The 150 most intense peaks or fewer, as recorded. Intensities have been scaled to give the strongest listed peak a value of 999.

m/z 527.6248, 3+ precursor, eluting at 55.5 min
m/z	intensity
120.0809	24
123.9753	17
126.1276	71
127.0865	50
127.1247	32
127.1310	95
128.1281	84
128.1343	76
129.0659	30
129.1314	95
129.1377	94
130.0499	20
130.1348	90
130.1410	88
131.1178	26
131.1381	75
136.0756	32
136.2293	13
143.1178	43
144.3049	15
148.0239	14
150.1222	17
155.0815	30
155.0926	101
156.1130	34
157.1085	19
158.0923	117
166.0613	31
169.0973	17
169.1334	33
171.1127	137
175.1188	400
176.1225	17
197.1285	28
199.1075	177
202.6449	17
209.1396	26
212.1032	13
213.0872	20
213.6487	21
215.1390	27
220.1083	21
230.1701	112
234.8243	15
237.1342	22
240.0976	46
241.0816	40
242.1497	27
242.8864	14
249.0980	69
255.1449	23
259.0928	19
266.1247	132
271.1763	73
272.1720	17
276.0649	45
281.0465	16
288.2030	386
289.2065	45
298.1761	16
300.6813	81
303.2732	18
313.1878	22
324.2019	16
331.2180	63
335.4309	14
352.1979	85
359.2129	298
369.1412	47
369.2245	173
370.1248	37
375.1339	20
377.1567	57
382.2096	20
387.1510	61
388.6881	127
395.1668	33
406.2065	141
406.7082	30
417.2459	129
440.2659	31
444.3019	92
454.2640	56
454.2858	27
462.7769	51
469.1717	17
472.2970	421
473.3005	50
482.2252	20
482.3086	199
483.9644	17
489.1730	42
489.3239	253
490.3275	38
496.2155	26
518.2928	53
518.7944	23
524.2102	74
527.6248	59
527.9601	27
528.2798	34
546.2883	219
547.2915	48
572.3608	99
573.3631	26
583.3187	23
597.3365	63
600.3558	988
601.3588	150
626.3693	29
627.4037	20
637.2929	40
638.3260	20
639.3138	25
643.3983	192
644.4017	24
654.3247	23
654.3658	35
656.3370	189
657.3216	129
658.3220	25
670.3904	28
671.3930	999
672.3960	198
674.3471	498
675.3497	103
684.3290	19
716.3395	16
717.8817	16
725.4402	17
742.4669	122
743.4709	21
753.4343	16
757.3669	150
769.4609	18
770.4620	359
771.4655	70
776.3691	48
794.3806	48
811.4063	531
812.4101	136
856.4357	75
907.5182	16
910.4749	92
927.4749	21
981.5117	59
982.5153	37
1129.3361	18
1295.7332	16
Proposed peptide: [+229.1629]-ELQAVHQEELR (confidence 99%)
Molecular formula: C65[13C]4H114N19[15N]O22; Monoisotopic mass: 1579.8521 Da; Precursor mass error: +0.3 ppm; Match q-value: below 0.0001; Protein match: Myosin phosphatase Rho-interacting protein (Mprip, Q5SWZ5); Position in protein: 1851-1861; Order not fixed by the main ion series: none
Peak annotations: 126.1276 [reporter], 127.1247 [reporter], 127.1310 [reporter], 128.1281 [reporter], 128.1343 [reporter], 129.1314 [reporter], 129.1377 [reporter], 130.1348 [reporter], 130.1410 [reporter], 131.1381 [reporter], 143.1178 [int. AV-CO], 157.1085 [y1-H2O], 158.0923 [y1-NH3], 171.1127 [int. AV], 175.1188 [y1], 176.1225 [y1 iso1], 209.1396 [int. VH-CO], 230.1701 [cleaved tag], 237.1342 [int. VH], 241.0816 [int. EE-H2O], 242.1497 [int. LQ], 259.0928 [int. EE], 266.1247 [int. HQ], 271.1763 [y2-NH3], 288.2030 [y2], 289.2065 [y2 iso1], 313.1878 [int. LQA], 331.2180 [a1], 359.2129 [b1], 369.1412 [int. QEE-H2O], 377.1567 [int. HQE-H2O], 387.1510 [int. QEE], 395.1668 [int. HQE], 406.2065 [y6^2], 406.7082 [y6^2 iso1], 417.2459 [y3], 444.3019 [a2], 454.2640 [b6^2], 454.2858 [b2-H2O], 472.2970 [b2], 473.3005 [b2 iso1], 518.2928 [b7^2], 518.7944 [b7^2 iso1], 524.2102 [int. HQEE], 527.6248 [prec^3], 527.9601 [prec^3 iso1], 528.2798 [y4-H2O], 546.2883 [y4], 547.2915 [y4 iso1], 572.3608 [a3], 573.3631 [a3 iso1], 600.3558 [b3], 601.3588 [b3 iso1], 638.3260 [b9-H2O^2], 643.3983 [a4], 644.4017 [a4 iso1], 654.3658 [b4-NH3], 656.3370 [y5-H2O], 657.3216 [y5-NH3], 658.3220 [y5-NH3 iso1], 671.3930 [b4], 672.3960 [b4 iso1], 674.3471 [y5], 675.3497 [y5 iso1], 742.4669 [a5], 743.4709 [a5 iso1], 753.4343 [b5-NH3], 770.4620 [b5], 771.4655 [b5 iso1], 794.3806 [y6-NH3], 811.4063 [y6], 812.4101 [y6 iso1], 907.5182 [b6], 910.4749 [y7], 981.5117 [y8], 982.5153 [y8 iso1]

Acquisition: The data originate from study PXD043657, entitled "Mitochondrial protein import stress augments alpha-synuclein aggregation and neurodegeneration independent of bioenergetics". The sample was prepared from Mus musculus. Experimental condition: material: spinal cord, Triton X-100 insoluble fraction; extract: 0.5% Triton X-100 insoluble fraction. The proteins underwent trypsin digestion. The instrument was Orbitrap Fusion Lumos.